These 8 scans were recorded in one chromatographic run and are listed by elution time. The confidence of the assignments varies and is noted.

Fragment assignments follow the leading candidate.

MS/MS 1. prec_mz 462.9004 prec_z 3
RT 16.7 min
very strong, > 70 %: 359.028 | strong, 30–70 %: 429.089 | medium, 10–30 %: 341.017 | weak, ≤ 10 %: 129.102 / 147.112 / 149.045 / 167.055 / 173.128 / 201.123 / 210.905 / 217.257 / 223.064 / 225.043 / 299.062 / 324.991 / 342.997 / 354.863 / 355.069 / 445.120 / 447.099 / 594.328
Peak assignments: 147.11 is y1 | 129.10 is y1-18
Proposed sequence: NEEATKHLETSK [possible]

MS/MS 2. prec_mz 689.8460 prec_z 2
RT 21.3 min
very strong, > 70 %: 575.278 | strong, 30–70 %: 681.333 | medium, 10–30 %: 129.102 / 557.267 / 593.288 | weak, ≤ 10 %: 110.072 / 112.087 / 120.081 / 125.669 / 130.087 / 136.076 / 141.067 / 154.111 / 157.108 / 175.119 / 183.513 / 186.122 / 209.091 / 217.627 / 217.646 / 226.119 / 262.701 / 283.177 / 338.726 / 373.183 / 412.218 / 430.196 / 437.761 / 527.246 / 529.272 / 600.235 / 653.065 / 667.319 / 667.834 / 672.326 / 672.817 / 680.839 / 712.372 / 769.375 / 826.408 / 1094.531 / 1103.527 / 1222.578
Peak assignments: 175.12 is y1 | 667.32 is y5 | 1094.53 is y9 | 1222.58 is y10 | 712.37 is b6 | 826.41 is b7 | 1103.53 is b9 | 157.11 is y1-18 | 373.18 is y3-17 | 680.84 is p-18^2 | 681.33 is p-17^2 | 112.09 is R-17 immonium | 136.08 is Y immonium
Proposed sequence: RQGLQENYNTR [confident]
Error: +1.8 ppm; Protein match: General transcription factor II-I repeat domain-containing protein 1 (Gtf2ird1, Q9JI57); Species: Mus musculus

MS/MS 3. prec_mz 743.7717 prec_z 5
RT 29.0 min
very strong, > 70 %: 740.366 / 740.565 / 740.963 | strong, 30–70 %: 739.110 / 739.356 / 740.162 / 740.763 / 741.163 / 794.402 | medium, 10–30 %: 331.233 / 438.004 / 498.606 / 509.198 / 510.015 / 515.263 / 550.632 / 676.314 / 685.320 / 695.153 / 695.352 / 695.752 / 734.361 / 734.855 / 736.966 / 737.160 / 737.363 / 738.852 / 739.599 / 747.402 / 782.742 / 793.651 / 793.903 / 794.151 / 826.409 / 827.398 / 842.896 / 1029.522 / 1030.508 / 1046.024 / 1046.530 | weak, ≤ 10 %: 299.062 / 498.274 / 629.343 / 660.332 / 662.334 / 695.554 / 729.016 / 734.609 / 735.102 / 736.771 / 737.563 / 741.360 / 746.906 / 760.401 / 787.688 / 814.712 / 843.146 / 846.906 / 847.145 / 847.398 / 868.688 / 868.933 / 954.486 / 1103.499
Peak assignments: 331.23 is y3 | 1029.52 is y10 | 515.26 is y10^2 | 746.91 is y14^2 | 498.27 is y14^3 | 782.74 is y23^3 | 826.41 is b8 | 685.32 is b13^2 | 676.31 is b13-18^2 | 1103.50 is b22-17^2 | 740.16 is p-18^5 | 740.37 is p-17^5 | 740.57 is p-17^5+i | 740.76 is p-17^5+2i | 740.96 is p-17^5+3i | 747.40 is y14^2+i
Proposed sequence: EDGNKPGKEDGNKPGKEDGNGVHVVKPGDTVNDIAK [possible]

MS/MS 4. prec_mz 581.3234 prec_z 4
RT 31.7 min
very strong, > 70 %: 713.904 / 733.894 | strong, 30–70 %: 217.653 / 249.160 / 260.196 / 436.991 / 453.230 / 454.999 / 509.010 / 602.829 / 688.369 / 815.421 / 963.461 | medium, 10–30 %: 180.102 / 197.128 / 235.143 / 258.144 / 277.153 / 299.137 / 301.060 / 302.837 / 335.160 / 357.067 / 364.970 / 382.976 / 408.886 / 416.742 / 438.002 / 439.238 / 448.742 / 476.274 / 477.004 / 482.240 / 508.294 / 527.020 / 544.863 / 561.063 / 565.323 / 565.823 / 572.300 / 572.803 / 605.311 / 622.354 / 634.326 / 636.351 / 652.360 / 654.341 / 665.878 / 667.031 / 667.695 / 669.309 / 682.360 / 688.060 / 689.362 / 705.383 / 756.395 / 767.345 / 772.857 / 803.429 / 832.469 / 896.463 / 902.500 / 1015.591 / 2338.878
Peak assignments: 260.20 is y2 | 803.43 is y7 | 902.50 is y8 | 1015.59 is y9 | 508.29 is y9^2 | 713.90 is y13^2 | 476.27 is y13^3 | 688.06 is y18^3 | 669.31 is b5 | 335.16 is b5^2 | 896.46 is b7 | 448.74 is b7^2 | 654.34 is b11^2 | 688.37 is b18^3 | 705.38 is y13-17^2 | 197.13 is b2-64 | 605.31 is b5-64 | 565.32 is p-64^4
Proposed sequence: IM[Oxidation]HRDVKPSNILVNSRGEIK [probable]
Error: +0.3 ppm

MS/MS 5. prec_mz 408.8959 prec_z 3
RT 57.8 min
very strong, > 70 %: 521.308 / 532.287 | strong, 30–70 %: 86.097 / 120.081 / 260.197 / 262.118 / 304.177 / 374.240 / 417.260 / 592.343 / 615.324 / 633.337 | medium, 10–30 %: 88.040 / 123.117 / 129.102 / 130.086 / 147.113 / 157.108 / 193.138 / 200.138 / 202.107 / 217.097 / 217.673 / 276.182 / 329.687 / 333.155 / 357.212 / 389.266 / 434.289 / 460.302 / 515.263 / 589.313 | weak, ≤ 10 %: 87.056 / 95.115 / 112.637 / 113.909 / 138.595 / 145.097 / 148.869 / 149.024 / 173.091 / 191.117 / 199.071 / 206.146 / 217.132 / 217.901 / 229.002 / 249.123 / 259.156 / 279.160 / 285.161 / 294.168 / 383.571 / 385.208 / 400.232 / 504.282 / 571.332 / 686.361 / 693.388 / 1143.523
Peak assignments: 147.11 is y1 | 260.20 is y2 | 374.24 is y3 | 521.31 is y4 | 592.34 is y5 | 693.39 is y6 | 304.18 is b2 | 417.26 is b3 | 532.29 is b4 | 633.34 is b5 | 129.10 is y1-18 | 130.09 is y1-17 | 357.21 is y3-17 | 504.28 is y4-17 | 400.23 is b3-17 | 515.26 is b4-17 | 615.32 is b5-18 | 686.36 is b6-18 | 276.18 is a2 | 389.27 is a3 | 145.10 is int. TA-28 | 173.09 is int. TA | 262.12 is int. FN | 333.16 is int. AFN | 86.10 is L/I immonium | 87.06 is N immonium | 88.04 is D immonium | 120.08 is F immonium
Proposed sequence: RFLDTAFNLK [confident]
Error: -0.3 ppm; Protein match: 2-oxoglutarate dehydrogenase-like, mitochondrial (Ogdhl, E9Q7L0); Species: Mus musculus

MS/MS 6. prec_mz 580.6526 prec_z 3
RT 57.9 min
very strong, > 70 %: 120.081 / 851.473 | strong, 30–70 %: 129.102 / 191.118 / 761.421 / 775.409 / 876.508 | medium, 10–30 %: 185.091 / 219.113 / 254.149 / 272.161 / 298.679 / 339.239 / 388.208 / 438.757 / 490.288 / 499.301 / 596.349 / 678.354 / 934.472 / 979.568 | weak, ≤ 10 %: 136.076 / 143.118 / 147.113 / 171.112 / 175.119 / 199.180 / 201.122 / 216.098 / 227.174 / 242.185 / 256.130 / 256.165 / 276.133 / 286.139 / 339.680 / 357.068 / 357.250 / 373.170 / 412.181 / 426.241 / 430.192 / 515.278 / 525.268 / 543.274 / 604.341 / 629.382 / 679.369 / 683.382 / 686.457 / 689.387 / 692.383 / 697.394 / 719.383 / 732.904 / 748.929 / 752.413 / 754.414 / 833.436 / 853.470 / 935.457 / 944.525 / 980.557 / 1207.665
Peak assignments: 175.12 is y1 | 499.30 is y5 | 596.35 is y6 | 298.68 is y6^2 | 697.39 is y7 | 754.41 is y8 | 851.47 is y9 | 426.24 is y9^2 | 979.57 is y10 | 490.29 is y10^2 | 1207.67 is y12 | 604.34 is y12^2 | 689.39 is y14^2 | 732.90 is y15^2 | 761.42 is y16^2 | 219.11 is b2 | 276.13 is b3 | 752.41 is y16-18^2 | 191.12 is a2 | 143.12 is int. GI-28 | 171.11 is int. GI | 242.19 is int. IK | 256.13 is int. PGT | 286.14 is int. GID | 339.24 is int. IKP | 373.17 is int. SGID | 120.08 is F immonium
Proposed sequence: AFGSGIDIKPGTPPIGGR [confident]
Error: -0.4 ppm; Protein match: Protein PRRC2C (Prrc2c, Q3TLH4); Species: Mus musculus

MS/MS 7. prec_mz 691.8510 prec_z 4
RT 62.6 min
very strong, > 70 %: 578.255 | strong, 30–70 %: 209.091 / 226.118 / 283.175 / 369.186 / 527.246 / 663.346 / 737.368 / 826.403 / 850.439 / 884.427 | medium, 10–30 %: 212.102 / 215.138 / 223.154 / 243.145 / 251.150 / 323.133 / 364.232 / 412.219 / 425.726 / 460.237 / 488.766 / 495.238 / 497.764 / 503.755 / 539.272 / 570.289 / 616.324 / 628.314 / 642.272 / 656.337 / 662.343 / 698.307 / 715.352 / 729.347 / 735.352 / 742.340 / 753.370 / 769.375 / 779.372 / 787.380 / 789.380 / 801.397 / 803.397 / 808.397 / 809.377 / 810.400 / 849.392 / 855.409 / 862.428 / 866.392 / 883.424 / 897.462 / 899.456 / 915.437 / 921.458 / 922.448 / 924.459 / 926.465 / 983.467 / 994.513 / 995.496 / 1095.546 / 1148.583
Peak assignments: 616.32 is y6 | 753.37 is y7 | 921.46 is y9 | 1148.58 is y11 | 495.24 is b4 | 737.37 is b6 | 369.19 is b6^2 | 850.44 is b7 | 425.73 is b7^2 | 1095.55 is b10 | 735.35 is b13^2 | 922.45 is b16^2 | 826.40 is y15-18^2 | 862.43 is y16-17^2 | 460.24 is b8-18^2 | 503.76 is b9-18^2 | 539.27 is b10-18^2
Proposed sequence: NRHSLEISSALNM[Oxidation]FNIAPHGPDISK [probable]
Error: -0.5 ppm; Protein match: E3 ubiquitin-protein ligase MYCBP2 (Mycbp2, Q7TPH6); Species: Mus musculus

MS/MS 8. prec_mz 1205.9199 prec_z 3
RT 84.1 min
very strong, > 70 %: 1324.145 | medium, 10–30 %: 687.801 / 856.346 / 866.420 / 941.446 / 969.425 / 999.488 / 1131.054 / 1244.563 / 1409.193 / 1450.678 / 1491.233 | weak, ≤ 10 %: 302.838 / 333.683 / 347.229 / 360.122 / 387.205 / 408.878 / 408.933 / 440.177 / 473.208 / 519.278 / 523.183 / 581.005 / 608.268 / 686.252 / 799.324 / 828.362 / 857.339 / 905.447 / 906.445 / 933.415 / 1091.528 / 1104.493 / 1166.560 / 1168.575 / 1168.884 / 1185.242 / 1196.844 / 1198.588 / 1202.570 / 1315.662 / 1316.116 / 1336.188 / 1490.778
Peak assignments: 347.23 is y3 | 519.28 is y5 | 866.42 is y8 | 1131.05 is y22^2 | 1166.56 is y23^2 | 1324.15 is y26^2 | 1409.19 is y28^2 | 473.21 is b4 | 799.32 is b6 | 856.35 is b7 | 969.43 is b8 | 1315.66 is y26-17^2 | 360.12 is int. PM[Oxidation]D | 523.18 is int. PM[Oxidation]DY
Proposed sequence: LPM[Oxidation]DYYGIPFAAPTALASRDGNLANNPYSGDVTK [probable]
Error: +0.8 ppm; Protein match: Ubiquitin-associated protein 2 (Ubap2, Q91VX2); Species: Mus musculus

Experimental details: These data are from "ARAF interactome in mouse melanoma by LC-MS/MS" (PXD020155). Species sampled: Mus musculus. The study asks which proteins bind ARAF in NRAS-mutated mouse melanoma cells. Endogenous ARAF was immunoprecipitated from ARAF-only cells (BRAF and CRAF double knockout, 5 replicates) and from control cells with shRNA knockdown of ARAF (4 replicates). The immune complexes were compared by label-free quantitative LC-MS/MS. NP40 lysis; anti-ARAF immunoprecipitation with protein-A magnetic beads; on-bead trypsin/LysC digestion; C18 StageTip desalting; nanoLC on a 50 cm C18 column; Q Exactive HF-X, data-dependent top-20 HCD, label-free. Sample conditions: strain: NRAS-mutated mouse melanoma cells; material: cultured melanoma cells; medium: HAM F-12 with 10% fetal bovine serum; extract: anti-ARAF immunoprecipitation, on-bead tryptic digest. The protease here was trypsin. MS2 spectra: HCD, acquired on Q Exactive HF-X.